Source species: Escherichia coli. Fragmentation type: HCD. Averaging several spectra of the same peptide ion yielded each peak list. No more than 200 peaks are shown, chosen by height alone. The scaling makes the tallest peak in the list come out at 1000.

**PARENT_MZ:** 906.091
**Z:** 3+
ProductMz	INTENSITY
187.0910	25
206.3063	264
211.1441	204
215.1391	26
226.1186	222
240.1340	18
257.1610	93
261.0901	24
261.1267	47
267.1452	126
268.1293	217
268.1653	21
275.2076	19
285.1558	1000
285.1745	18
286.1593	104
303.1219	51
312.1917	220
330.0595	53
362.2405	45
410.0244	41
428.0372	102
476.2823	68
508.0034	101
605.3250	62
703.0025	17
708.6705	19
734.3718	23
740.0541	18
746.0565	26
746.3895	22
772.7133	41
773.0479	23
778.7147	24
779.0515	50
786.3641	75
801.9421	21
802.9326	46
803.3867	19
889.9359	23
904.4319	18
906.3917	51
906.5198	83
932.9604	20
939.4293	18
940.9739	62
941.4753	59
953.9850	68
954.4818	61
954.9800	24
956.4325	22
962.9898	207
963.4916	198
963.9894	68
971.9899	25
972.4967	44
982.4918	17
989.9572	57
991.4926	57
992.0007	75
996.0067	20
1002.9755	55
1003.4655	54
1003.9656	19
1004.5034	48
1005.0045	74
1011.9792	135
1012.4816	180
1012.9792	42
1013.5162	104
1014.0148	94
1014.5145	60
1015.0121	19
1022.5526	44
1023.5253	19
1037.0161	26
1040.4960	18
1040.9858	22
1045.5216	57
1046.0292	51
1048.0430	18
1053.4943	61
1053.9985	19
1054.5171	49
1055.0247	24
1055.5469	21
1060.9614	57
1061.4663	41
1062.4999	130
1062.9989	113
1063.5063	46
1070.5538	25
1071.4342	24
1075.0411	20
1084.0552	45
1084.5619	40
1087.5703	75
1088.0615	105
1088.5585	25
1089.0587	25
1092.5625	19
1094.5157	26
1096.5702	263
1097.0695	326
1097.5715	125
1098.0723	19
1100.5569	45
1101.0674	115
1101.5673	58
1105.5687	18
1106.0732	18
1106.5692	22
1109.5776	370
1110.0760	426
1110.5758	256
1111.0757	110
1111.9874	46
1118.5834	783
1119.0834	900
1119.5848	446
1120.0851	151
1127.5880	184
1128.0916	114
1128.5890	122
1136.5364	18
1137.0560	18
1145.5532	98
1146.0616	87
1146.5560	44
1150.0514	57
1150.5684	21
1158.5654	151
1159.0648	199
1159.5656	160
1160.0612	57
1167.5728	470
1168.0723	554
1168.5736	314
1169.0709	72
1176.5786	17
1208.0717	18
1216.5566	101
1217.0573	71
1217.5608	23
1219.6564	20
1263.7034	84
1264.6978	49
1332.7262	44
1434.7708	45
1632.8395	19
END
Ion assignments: 275.21 y2, 362.24 y3, 476.28 y4, 605.33 y5, 734.37 y6, 1060.96 y17^2+, 1216.56 y20^2+, 285.16 b3, 1434.77 b13, 803.39 y7-H3PO4, 904.43 y8-H3PO4, 1071.43 y9-H3PO4, 1011.98 y17-H3PO4^2+, 1062.50 y18-H3PO4^2+, 1167.57 y20-H3PO4^2+, 267.15 b3-H2O, 268.13 b3-NH3, 1111.99 b19-H2O^2+, 257.16 a3, 268.17 AVP internal, 312.19 PIT internal, 286.16 b3 13C, 1012.48 y17-H3PO4^2+ 13C, 1012.98 y17-H3PO4^2+ 13C2, 1061.47 y17^2+ 13C, 1063.00 y18-H3PO4^2+ 13C, 1063.51 y18-H3PO4^2+ 13C2, 1168.07 y20-H3PO4^2+ 13C, 1168.57 y20-H3PO4^2+ 13C2, 1169.07 y20-H3PO4^2+ 13C3, 1217.06 y20^2+ 13C, 1217.56 y20^2+ 13C2
Best match: NAVPITPTLNREQLS[+79.9663]TS[+79.9663]EENSKK, 0.60; alternatively NAVPITPTLNREQLS[+79.9663]T[+79.9663]SEENSKK, 0.20; alternatively NAVPITPT[+79.9663]LNREQLSTS[+79.9663]EENSKK, 0.05; alternatively NAVPITPTLNREQLST[+79.9663]S[+79.9663]EENSKK, 0.05
These differ only in where the modification sits.